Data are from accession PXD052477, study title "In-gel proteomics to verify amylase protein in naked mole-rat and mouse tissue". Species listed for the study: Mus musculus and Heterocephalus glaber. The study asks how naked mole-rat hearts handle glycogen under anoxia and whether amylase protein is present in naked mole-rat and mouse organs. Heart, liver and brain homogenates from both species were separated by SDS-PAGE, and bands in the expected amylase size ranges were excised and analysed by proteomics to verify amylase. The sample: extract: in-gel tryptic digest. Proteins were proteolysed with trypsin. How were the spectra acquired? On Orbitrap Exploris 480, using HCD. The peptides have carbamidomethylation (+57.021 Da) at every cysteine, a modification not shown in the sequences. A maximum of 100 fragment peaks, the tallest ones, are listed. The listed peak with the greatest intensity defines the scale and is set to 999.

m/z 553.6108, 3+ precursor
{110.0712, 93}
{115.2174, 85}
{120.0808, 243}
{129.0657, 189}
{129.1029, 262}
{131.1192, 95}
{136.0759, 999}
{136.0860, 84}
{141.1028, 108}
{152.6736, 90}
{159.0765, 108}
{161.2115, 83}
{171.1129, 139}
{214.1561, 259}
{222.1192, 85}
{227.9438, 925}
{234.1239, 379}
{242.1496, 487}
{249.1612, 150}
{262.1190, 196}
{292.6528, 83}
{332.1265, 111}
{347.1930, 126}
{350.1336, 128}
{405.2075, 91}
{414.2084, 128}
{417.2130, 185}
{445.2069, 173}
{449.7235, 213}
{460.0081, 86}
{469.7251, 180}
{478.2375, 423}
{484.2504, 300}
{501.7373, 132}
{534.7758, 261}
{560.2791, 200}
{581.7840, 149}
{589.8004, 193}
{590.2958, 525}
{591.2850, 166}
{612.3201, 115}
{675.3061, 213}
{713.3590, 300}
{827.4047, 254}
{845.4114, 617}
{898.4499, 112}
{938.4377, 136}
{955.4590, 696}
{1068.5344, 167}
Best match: EGYLQIGANTQHAQ[Deamidated]K [0.95]
Mods: deamidation on Q14
Calculated monoisotopic mass: 1657.8060 Da
Backbone bonds with an ion: 9 of 14
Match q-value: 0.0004
Order not shown by the fragments: E1-Y3, L4-Q5, A13-K15
Peak annotations: 347.1930: y3 | 484.2504: y4 | 612.3201: y5 | 713.3590: y6 | 827.4047: y7 | 414.2084: y7++ | 898.4499: y8 | 449.7235: y8++ | 955.4590: y9 | 478.2375: y9++ | 1068.5344: y10 | 534.7758: y10++ | 350.1336: b3 | 591.2850: b5 | 129.1029: y1-H2O | 938.4377: y9-NH3 | 469.7251: y9-NH3++ | 589.8004: y11-H2O++ | 590.2958: y11-NH3++ | 332.1265: b3-H2O | 445.2069: b4-H2O | 159.0765: a2 | 129.0657: internal GA | 171.1129: internal IG | 214.1561: internal LQ-CO | 242.1496: internal LQ | 110.0712: imm(H) | 136.0759: imm(Y)